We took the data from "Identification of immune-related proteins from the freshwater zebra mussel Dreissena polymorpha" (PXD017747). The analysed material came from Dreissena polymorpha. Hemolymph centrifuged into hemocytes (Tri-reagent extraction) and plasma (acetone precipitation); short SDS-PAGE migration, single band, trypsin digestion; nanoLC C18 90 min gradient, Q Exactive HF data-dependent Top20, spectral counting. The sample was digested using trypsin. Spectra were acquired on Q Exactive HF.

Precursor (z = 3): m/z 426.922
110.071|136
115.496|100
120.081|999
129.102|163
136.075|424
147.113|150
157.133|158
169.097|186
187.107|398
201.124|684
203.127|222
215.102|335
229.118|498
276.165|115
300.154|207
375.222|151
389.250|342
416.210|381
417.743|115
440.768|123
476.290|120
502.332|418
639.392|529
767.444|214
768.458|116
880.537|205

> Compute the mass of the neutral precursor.
By the relation M = (m/z − 1.00728) × 3, M is 1277.744 Da.

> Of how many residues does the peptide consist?
Number of residues: 11.

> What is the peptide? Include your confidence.
VDLALQHILTR
ID confidence: 99%

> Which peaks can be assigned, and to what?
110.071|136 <immonium H>
115.496|100 <n/a>
120.081|999 <n/a>
129.102|163 <n/a>
136.075|424 <n/a>
147.113|150 <n/a>
157.133|158 <n/a>
169.097|186 <n/a>
187.107|398 <a_2>
201.124|684 <internal DL-CO>
203.127|222 <n/a>
215.102|335 <b_2>
229.118|498 <internal DL>
276.165|115 <y_2>
300.154|207 <internal DLA>
375.222|151 <y_6-H2O++>
389.250|342 <y_3>
416.210|381 <n/a>
417.743|115 <n/a>
440.768|123 <y_7++>
476.290|120 <y_8++>
502.332|418 <y_4>
639.392|529 <y_5>
767.444|214 <y_6>
768.458|116 <n/a>
880.537|205 <y_7>

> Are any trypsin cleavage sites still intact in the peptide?
No missed cleavages.

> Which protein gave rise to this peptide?
VWFA domain-containing protein (DPMN_014837, A0A9D4NBR2), residues 81 to 91.

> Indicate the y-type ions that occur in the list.
y2, y3, y4, y5, y6, y7 and y8.

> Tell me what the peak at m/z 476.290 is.
You are looking at y_8++ at m/z 476.290, which corresponds to the last 8 residues (ALQHILTR), charge 2+.